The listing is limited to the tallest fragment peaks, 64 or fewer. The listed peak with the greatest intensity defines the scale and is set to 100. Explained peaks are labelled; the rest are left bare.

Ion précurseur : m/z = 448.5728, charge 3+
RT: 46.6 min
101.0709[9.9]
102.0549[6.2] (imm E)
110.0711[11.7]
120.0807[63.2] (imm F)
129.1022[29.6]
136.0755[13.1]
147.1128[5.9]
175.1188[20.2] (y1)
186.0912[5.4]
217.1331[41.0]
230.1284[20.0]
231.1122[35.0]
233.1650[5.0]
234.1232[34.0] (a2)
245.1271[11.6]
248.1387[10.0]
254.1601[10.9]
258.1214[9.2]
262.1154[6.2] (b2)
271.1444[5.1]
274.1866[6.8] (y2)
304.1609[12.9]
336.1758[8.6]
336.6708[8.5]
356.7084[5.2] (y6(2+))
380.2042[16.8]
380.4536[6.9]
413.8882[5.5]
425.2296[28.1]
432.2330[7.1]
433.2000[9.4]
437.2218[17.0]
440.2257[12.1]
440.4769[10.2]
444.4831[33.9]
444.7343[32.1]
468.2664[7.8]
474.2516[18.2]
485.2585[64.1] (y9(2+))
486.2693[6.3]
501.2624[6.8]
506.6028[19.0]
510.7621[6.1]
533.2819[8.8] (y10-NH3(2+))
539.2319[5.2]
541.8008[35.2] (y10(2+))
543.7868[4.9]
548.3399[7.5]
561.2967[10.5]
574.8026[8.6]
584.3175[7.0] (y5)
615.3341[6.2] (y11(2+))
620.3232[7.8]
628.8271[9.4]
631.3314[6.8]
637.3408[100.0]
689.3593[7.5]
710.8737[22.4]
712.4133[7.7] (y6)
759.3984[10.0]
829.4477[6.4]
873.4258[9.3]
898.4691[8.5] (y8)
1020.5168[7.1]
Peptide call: NFLAGEKD[Dehydrated]NVVR
Certainty: 0.85
Other possibilities: other [0.15]
Modifications: dehydration on D8
Elemental formula: C59H94N18O18
Calculated mass: 1342.6993 Da
Matched intensity: 28%
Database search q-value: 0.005
Precursor neutral mass: 1342.697 Da
Stretches of unproven order: G5-E6, D8-V10

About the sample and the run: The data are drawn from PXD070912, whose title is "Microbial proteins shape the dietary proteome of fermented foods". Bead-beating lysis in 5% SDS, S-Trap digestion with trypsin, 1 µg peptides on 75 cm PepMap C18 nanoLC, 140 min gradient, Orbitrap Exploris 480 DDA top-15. Peptides were produced with trypsin as the protease. The peptide ions were fragmented by HCD; the mass spectrometer was Orbitrap Exploris 480.